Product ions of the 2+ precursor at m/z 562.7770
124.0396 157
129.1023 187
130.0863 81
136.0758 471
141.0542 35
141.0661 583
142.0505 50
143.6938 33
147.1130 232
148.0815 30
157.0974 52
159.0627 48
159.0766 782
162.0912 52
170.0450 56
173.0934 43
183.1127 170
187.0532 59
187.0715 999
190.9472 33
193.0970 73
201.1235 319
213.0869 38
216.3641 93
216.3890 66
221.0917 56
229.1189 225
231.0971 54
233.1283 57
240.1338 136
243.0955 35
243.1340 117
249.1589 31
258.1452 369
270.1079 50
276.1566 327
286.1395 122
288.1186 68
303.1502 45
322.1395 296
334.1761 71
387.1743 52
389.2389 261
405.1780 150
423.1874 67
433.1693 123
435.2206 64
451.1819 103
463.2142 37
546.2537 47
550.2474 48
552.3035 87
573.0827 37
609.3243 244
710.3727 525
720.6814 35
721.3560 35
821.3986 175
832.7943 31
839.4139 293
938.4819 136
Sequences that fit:
* GEVETGYIEK (almost certain)
Chemical formula: C49H77N11O19 | Monoisotopic mass: 1123.5397 Da | Precursor error: -0.2 ppm | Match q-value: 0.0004 | Protein: 3-methylcrotonyl-CoA carboxylase subunit alpha (MccA) (KXV57_004123, A0A9P8NIW8) | Residues: 473-482 | Observed mass: 1123.539 Da | Residues the ladder does not order: G1-E2
What each peak is:
124.0396 157 ?
129.1023 187 y1-H2O
130.0863 81 y1-NH3
136.0758 471 Imm-Y
141.0542 35 ?
141.0661 583 ?
142.0505 50 ?
143.6938 33 ?
147.1130 232 y1
148.0815 30 ?
157.0974 52 ?
159.0627 48 ?
159.0766 782 a2
162.0912 52 ?
170.0450 56 ?
173.0934 43 ?
183.1127 170 ?
187.0532 59 ?
187.0715 999 b2
190.9472 33 ?
193.0970 73 int GY-CO
201.1235 319 int EV-CO
213.0869 38 int ET-H2O
216.3641 93 ?
216.3890 66 ?
221.0917 56 int GY
229.1189 225 int EV
231.0971 54 int ET
233.1283 57 ?
240.1338 136 ?
243.0955 35 ?
243.1340 117 int IE
249.1589 31 ?
258.1452 369 a3
270.1079 50 int ETG-H2O
276.1566 327 y2
286.1395 122 b3
288.1186 68 int ETG
303.1502 45 ?
322.1395 296 int TGY
334.1761 71 int GYI
387.1743 52 ?
389.2389 261 y3
405.1780 150 ?
423.1874 67 ?
433.1693 123 ?
435.2206 64 int TGYI
451.1819 103 int ETGY
463.2142 37 ?
546.2537 47 ?
550.2474 48 ?
552.3035 87 y4
573.0827 37 ?
609.3243 244 y5
710.3727 525 y6
720.6814 35 ?
721.3560 35 ?
821.3986 175 y7-H2O
832.7943 31 ?
839.4139 293 y7
938.4819 136 y8

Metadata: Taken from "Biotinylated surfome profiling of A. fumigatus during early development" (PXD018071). Sampled organism(s): Aspergillus fumigatus CEA10. Recorded for this sample: strain: CEA10; extract: SDS buffer extract. Protein digestion was performed with trypsin. MS used: Q Exactive HF.